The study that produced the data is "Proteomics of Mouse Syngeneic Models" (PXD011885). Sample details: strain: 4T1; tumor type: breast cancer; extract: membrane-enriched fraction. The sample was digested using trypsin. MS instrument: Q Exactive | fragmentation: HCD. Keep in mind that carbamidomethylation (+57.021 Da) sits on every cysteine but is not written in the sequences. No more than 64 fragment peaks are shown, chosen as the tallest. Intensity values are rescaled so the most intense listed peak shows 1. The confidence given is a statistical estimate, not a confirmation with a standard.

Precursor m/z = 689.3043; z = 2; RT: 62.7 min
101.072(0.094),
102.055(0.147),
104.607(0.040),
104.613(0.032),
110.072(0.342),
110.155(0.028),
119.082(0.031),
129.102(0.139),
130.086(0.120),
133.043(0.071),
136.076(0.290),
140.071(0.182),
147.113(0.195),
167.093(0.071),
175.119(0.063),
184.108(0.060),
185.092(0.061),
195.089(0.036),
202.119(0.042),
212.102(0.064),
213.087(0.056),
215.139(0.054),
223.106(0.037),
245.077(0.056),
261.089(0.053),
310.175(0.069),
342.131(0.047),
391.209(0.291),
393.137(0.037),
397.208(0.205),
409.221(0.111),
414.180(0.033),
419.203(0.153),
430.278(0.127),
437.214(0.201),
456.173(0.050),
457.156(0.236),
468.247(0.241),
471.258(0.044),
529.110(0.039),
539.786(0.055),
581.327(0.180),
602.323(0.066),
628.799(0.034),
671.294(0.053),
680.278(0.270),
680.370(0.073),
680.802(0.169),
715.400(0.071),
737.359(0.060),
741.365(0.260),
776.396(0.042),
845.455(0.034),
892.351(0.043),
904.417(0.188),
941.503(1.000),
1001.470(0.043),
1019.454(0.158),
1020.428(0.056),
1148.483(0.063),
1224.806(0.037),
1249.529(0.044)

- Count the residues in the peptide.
  Residue count: 11.

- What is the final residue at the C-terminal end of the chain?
  That is lysine (K).

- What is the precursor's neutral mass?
  1376.594 Da, calculated as (m/z − 1.00728) × 2.

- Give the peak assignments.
  y1 147.113, y2 310.175, y3 397.208, y4 468.247, y5 581.327, y6 741.365, y7 904.417, y8 1019.454, y9 1148.483, y10 1249.529, y1-H2O 129.102, y1-NH3 130.086, b2-H2O 212.102, b2-NH3 213.087, b3-NH3 342.131, b4-H2O 456.173, b4-NH3 457.156, b7-H2O 892.351, a1 101.072, a2 202.119, parent-NH3^2 680.802, E immonium 102.055, C(cam) immonium 133.043, Y immonium 136.076

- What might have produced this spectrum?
  1) QTEDYCLASYK: confident, 99%

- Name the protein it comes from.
  Kunitz-type protease inhibitor 1 (Spint1, Q9R097), residues 239 to 249.

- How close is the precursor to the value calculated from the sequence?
  +1.6 ppm, based on a calculated m/z of 689.3032.

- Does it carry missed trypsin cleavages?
  There are none.